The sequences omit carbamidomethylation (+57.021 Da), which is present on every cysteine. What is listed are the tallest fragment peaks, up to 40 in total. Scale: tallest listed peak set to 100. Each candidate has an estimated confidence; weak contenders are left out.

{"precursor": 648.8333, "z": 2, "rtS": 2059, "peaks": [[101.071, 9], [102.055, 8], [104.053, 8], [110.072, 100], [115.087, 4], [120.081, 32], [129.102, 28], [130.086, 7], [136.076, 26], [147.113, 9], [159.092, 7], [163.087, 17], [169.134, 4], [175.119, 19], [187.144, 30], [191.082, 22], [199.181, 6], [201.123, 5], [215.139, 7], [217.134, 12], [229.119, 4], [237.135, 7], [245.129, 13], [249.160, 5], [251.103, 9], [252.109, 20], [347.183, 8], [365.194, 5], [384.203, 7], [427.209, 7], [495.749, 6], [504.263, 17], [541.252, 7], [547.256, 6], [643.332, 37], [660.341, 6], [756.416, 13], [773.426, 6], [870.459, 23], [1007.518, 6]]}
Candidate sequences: {"[+43.0058]-FVHNLPAWNR": 0.90}
Modified residues: carbamylation on the N-terminus
Formula: C60H85N19O14
Intensity explained: 60%
Bond coverage: 6 of 9
Stretches of unproven order: P6-N9
Peak annotations:
- Imm-H, 110.072
- Imm-F, 120.081
- Imm-W, 159.092
- a1, 163.087
- y1, 175.119
- b1, 191.082
- int. VH, 237.135
- int. HN, 252.109
- int. HNL, 365.194
- b3, 427.209
- b8-H2O++, 495.749
- y8++, 504.263
- b4, 541.252
- y5, 643.332
- y6, 756.416
- y7, 870.459
- y8, 1007.518

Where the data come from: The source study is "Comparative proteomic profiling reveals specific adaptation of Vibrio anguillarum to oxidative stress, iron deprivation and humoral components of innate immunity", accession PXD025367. The sample derives from Vibrio anguillarum. Proteins were proteolysed with trypsin. The mass spectrometer used was Q Exactive, with HCD as the fragmentation method.